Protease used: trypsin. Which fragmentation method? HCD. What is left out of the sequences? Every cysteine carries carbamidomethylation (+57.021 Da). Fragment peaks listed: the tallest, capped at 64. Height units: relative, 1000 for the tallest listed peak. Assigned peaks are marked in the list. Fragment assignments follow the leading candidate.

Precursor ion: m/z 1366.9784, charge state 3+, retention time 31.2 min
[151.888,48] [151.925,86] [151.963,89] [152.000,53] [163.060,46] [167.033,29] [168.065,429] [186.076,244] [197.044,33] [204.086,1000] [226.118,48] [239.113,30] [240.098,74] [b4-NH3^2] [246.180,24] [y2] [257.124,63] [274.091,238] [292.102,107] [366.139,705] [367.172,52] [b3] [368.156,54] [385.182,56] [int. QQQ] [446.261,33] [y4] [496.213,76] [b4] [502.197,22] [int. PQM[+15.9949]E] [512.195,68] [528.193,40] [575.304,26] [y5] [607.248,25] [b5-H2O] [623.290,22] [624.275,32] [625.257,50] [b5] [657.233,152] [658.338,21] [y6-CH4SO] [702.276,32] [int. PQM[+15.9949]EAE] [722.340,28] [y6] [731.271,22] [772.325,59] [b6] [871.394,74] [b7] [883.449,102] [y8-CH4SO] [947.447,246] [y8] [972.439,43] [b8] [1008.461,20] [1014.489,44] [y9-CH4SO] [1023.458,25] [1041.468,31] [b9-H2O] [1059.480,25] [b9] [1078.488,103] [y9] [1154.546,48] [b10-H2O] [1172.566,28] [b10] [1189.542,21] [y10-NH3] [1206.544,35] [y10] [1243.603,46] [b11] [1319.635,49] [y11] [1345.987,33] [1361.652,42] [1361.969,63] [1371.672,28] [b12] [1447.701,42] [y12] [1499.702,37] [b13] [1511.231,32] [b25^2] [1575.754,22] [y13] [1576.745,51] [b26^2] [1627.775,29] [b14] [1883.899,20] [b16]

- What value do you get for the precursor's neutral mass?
  Computed: 4097.913 Da. Method: (m/z − 1.00728) × 3.

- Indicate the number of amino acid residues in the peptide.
  34 residues long.

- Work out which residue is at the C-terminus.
  It is lysine (K).

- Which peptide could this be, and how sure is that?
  {"TQHEEFVTSLAQQQQQQQQQQQQLQMPQM[+15.9949]EAEVK": "very high, 99%"}

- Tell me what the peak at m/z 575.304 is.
  m/z 575.304 is assigned as y5, that is, the last 5 residues (EAEVK), charge 1+.